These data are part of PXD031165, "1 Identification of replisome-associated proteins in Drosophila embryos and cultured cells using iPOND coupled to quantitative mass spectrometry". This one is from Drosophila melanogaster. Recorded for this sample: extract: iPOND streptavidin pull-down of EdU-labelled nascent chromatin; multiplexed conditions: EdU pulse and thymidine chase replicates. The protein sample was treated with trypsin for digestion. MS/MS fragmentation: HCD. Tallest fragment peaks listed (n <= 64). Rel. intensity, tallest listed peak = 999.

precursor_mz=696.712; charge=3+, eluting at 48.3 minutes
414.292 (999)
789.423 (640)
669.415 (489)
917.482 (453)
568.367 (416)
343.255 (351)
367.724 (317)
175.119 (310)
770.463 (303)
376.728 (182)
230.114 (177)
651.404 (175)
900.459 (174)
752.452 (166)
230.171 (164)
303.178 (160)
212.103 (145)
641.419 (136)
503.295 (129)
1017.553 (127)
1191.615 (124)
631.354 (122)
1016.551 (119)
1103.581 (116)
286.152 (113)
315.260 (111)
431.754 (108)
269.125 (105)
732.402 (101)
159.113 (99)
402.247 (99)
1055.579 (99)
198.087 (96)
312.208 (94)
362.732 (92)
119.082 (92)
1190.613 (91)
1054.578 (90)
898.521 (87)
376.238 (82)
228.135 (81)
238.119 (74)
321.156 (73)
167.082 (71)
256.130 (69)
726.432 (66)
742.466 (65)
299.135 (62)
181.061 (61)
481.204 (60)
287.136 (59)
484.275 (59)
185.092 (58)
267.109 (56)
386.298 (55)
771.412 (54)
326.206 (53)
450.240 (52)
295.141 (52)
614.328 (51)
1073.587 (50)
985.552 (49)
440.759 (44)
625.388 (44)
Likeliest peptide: (tmt)-IAPGTTQSSVQGTQTVQR
Chance of being right: 99%
PTMs: a TMT 6/10/11-plex tag on the N-terminus
Molecular formula: C84[13C]4H151N26[15N]O31
Monoisotopic mass: 2087.1174 Da
Explained intensity: 79%
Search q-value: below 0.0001
Source protein: LD15904p (pzg, Q9VP57)
Species: Drosophila melanogaster
Explained peaks: 175.119 y1 | 212.103 internal-TQ-H2O | 228.135 internal-VQ | 230.114 internal-TQ | 230.171 tag ion | 238.119 internal-PGT-H2O | 256.130 internal-PGT | 269.125 internal-QGT-H2O | 286.152 y2-NH3 | 287.136 internal-QGT | 303.178 y2 | 315.260 a1 | 343.255 b1 | 386.298 a2 | 402.247 y3 | 414.292 b2 | 450.240 y8-H2O++ | 503.295 y4 | 568.367 b4 | 614.328 y5-NH3 | 631.354 y5 | 641.419 a5 | 651.404 b5-H2O | 669.415 b5 | 732.402 y6 | 742.466 a6 | 752.452 b6-H2O | 770.463 b6 | 771.412 y7-H2O | 789.423 y7 | 898.521 b7 | 900.459 y8-NH3 | 917.482 y8 | 985.552 b8 | 1016.551 y9 | 1017.553 y9 isotope | 1054.578 b9-H2O | 1055.579 b9-H2O isotope | 1103.581 y10 | 1190.613 y11 | 1191.615 y11 isotope